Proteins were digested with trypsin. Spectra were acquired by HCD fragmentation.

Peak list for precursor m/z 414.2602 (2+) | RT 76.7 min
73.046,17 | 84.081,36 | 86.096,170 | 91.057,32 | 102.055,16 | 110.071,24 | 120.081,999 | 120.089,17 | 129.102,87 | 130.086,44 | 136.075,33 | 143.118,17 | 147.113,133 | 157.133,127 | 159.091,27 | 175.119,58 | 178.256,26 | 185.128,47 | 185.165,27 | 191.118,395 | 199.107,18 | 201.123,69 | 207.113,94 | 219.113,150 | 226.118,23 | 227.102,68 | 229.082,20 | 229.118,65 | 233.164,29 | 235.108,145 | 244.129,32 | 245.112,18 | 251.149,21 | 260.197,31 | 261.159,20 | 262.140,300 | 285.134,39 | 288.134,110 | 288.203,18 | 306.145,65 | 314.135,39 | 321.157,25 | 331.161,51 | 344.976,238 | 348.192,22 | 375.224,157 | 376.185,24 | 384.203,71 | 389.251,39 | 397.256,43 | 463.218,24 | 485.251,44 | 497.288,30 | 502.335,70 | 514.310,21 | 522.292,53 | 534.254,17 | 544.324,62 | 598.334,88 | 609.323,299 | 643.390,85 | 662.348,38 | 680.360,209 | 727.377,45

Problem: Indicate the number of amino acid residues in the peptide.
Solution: It contains 7 residues.

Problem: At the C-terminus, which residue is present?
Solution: The residue is lysine (K).

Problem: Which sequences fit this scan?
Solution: {"ALVFHLK": "98%"}

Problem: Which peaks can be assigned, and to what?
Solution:
imm F	120.081
imm L/I	86.096
y1	147.113
a2	157.133
y1-H2O	129.102
y5	643.390
int VFH	384.203
y4	544.324
b2	185.128
y1-NH3	130.086
y3	397.256
imm K-NH3	84.081
y2	260.197
int LVFH	497.288
imm H	110.071

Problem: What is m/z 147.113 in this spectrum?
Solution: m/z: 147.113 | Ion: y1 | Description: the last residue (K), charge 1+

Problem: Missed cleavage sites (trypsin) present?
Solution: None.

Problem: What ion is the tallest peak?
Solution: m/z 120.081 = imm F; the immonium ion of phenylalanine.

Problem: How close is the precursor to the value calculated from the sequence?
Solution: Taking 414.2605 as the calculated m/z, the error equals -0.8 ppm.